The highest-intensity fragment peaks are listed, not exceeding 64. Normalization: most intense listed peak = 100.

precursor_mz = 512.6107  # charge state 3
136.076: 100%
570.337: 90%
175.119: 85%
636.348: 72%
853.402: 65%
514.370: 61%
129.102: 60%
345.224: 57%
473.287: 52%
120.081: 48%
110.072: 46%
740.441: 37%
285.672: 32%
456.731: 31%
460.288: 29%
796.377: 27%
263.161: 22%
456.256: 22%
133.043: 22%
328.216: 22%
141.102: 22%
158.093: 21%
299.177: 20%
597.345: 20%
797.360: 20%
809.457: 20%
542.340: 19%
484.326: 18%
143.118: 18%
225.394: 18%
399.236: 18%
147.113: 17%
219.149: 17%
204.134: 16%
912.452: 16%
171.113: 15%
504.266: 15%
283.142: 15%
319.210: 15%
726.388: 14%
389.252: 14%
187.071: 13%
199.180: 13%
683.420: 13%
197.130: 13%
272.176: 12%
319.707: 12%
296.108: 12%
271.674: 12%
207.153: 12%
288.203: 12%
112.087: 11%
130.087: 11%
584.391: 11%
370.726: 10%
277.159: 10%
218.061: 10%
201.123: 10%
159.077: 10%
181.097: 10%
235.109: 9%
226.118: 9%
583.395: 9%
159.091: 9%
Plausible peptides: {"(cam)-RKVEIGC(cam)YQGLR": "45%", "RK(cam)VEIGC(cam)YQGLR": "20%"}
Measured neutral mass: 1534.810 Da
Labelled peaks for the first candidate: y1 (175.12); y2 (288.20); y3 (345.22); y4 (473.29); y5 (636.35); y6 (796.38); y7 (853.40); b4 (570.34); b4^2 (285.67); b5 (683.42); b6 (740.44); b6^2 (370.73); y1-NH3 (158.09); y4-NH3 (456.26); b4-NH3^2 (277.16); a4 (542.34); int. IG-CO (143.12); int. IG (171.11); int. GC(cam) (218.06); imm R-NH3 (112.09); imm C(cam) (133.04); imm Y (136.08)

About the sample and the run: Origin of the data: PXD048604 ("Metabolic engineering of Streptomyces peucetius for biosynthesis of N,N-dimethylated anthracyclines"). The biological material was derived from Streptomyces peucetius subsp. caesius. Enzymatic digestion was performed using trypsin. Measured on Q Exactive HF (HCD).